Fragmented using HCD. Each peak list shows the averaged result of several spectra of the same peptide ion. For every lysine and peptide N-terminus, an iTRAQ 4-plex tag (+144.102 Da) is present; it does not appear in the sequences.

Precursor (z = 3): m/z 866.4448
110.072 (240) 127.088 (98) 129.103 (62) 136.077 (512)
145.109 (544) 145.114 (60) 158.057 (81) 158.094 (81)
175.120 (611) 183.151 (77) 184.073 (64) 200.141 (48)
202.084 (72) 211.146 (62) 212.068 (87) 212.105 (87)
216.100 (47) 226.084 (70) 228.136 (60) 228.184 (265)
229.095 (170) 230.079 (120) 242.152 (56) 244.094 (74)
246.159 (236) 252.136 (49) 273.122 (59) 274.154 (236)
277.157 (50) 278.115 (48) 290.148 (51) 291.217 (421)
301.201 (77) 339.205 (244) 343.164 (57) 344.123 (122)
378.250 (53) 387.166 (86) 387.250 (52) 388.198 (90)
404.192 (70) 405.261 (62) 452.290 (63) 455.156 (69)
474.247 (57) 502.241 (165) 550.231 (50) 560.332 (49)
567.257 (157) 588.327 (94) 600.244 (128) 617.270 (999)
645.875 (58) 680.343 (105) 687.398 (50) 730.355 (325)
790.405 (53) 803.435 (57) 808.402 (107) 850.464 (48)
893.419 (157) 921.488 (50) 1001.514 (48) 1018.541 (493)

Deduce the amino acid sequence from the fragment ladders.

Charge 3+ and m/z 866.4448 put the neutral mass of the precursor at 2596.313 Da.

y ladder as read from the C-terminus, with water plus a proton (19.018) as the base:
y1 175.120: +156.102 = R
y2 290.148: +115.028 = D
y3 404.192: +114.044 = N
y4 567.257: +163.065 = Y
y5 680.343: +113.086 = L/I
y6 808.402: +128.059 = Q
y7 921.488: +113.086 = L/I
y8 1018.541: +97.053 = P
Going from the last y ion to the whole peptide (MH+): 1578.78 = an open gap

With a proton (1.007) as the starting point, the b ladder from the N-terminus reads:
b1 274.154: +273.147 = E with the terminal +144.10
b2 388.198: +114.044 = N
b3 502.241: +114.043 = N
b4 617.270: +115.029 = D
b5 730.355: +113.085 = L/I
b6 893.419: +163.064 = Y

Joining the ladders at b 893.419 and y 1018.541: 686.37 = an open gap

What the steps support is ENNDLY(686.37 Da)PLQLYNDR; they leave the rest open. Read L as L or I.

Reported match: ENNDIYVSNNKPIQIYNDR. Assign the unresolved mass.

VSNNK(+144.10) weighs 686.383, for the gap of 686.37.
Whole peptide: calculated 2596.313 Da, measured 2596.313.

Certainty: 99%
Explained peaks: 617.27 b4, 175.12 y1, 145.11 intact tag, 136.08 imm(Y), 1018.54 y8, 730.36 b5, 339.21 int(PIQ), 274.15 b1, 246.16 a1, 229.10 int(NN), 502.24 b3, 567.26 y4, 893.42 b6, 600.24 b4-17, 344.12 int(NND), 230.08 int(ND), 808.40 y6, 680.34 y5, 588.33 int(SNNK), 388.20 b2, 387.17 y3-17, 158.09 y1-17, 183.15 int(PI-28), 202.08 int(SN), 404.19 y3, 184.07 int(SN-18), 452.29 int(PIQI), 211.15 int(PI), 273.12 y2-17, 645.88 y9^2, 474.25 a3, 803.44 y12^2, 343.16 int(NDI), 242.15 int(IQ), 790.41 b11^2, 387.25 int(NK), 290.15 y2, 921.49 y7, 277.16 int(IY), 550.23 y4-17, 278.12 int(YN), 1001.51 y8-17